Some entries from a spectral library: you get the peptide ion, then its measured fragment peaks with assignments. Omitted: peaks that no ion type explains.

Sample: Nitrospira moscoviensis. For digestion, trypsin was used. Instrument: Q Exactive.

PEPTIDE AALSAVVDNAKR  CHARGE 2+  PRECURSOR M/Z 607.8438
959.520 = 35 <y9>, 872.487 = 22 <y8>, 801.455 = 36 <y7>, 702.386 = 43 <y6>, 603.315 = 19 <y5>
536.803 = 6 <y10++>, 488.295 = 25 <y4>, 480.265 = 6 <y9++>, 414.232 = 8 <b5>, 325.185 = 9 <b4-H2O>
272.161 = 6 <internal ALS>, 258.143 = 9 <internal SAV>, 256.164 = 15 <b3>, 254.149 = 12 <internal ALS-H2O>, 201.123 = 9 <internal LS>
183.112 = 9 <internal LS-H2O>, 175.118 = 30 <y1>, 157.108 = 6 <y1-H2O>, 143.081 = 21 <b2>, 115.086 = 16 <a2>
86.097 = 100 <Imm-L/I>, 84.081 = 17 <Imm-K-NH3>
Estimated probability: 99%

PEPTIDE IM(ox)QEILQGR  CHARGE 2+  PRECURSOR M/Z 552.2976
843.455 = 37 <y7>, 715.406 = 15 <y6>, 586.372 = 14 <y5>, 520.294 = 19 <parent-CH4SO++>, 360.198 = 17 <y3>
261.126 = 14 <b2>, 232.138 = 16 <y2>, 86.097 = 100 <Imm-L/I>
Estimated probability: 98%